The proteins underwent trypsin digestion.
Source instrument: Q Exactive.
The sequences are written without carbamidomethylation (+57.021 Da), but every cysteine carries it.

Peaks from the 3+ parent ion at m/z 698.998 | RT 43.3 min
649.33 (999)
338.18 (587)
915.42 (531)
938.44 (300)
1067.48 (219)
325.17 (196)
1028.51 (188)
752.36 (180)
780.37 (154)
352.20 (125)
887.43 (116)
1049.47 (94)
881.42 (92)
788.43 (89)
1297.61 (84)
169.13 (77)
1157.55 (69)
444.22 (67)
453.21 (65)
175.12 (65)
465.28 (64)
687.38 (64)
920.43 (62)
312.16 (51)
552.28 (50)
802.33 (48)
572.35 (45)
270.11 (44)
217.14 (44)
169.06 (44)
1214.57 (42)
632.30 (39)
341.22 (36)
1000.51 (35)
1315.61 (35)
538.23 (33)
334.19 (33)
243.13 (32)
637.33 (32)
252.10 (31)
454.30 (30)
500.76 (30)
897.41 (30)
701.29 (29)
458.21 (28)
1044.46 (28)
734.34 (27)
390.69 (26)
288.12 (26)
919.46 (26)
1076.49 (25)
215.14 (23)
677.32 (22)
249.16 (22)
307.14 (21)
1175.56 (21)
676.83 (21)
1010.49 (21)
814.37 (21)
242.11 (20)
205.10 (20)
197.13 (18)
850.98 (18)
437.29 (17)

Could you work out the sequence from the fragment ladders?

The precursor m/z of 698.998 at charge 3+ translates to a neutral mass of 2093.972 Da.

Stepping through the y ions from the C-terminus, beginning from water plus a proton (19.018):
y1 175.12: +156.10 = R
y2 338.18: +163.06 = Y
y3 453.21: +115.03 = D
y4 552.28: +99.07 = V
y5 649.33: +97.05 = P
y6 780.37: +131.04 = M
y7 881.42: +101.05 = T
y8 938.44: +57.02 = G
y9 1067.48: +129.04 = E
The last y ion falls 1027.50 short of MH+, which corresponds to residues left unassigned

In the b series, reading runs from the N-terminus and begins at a proton (1.007):
b2 215.14: +214.13 = a mass that would fit L/I + T
b3 352.20: +137.06 = H
b4 465.28: +113.08 = L/I
b6 637.33: +172.05 = a mass that would fit D + G
b7 752.36: +115.03 = D
b8 915.42: +163.06 = Y
b9 1028.51: +113.09 = L/I
b10 1157.55: +129.04 = E
b11 1214.57: +57.02 = G
b12 1315.61: +101.04 = T

Sequence with mass gaps: [214.13]HL[172.05]DYLEGTMPVDYR. Each L may be isoleucine.

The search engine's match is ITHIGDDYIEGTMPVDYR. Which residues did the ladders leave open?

The gap of 214.13 is IT, calculated 214.132.
The gap of 172.05 is GD, calculated 172.048.
The whole peptide comes to 2093.973 Da, against 2093.972 measured.

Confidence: 0.99
Explained peaks: 175.12 [y1] | 338.18 [y2] | 453.21 [y3] | 552.28 [y4] | 649.33 [y5] | 325.17 [y5++] | 780.37 [y6] | 390.69 [y6++] | 881.42 [y7] | 938.44 [y8] | 1067.48 [y9] | 215.14 [b2] | 352.20 [b3] | 465.28 [b4] | 637.33 [b6] | 752.36 [b7] | 915.42 [b8] | 458.21 [b8++] | 1028.51 [b9] | 1157.55 [b10] | 1214.57 [b11] | 1315.61 [b12] | 632.30 [y5-NH3] | 920.43 [y8-H2O] | 1049.47 [y9-H2O] | 197.13 [b2-H2O] | 334.19 [b3-H2O] | 734.34 [b7-H2O] | 897.41 [b8-H2O] | 1010.49 [b9-H2O] | 1297.61 [b12-H2O] | 437.29 [a4] | 887.43 [a8] | 1000.51 [a9] | 243.13 [int IE] | 270.11 [int EGT-H2O] | 288.12 [int EGT] | 312.16 [int PVD]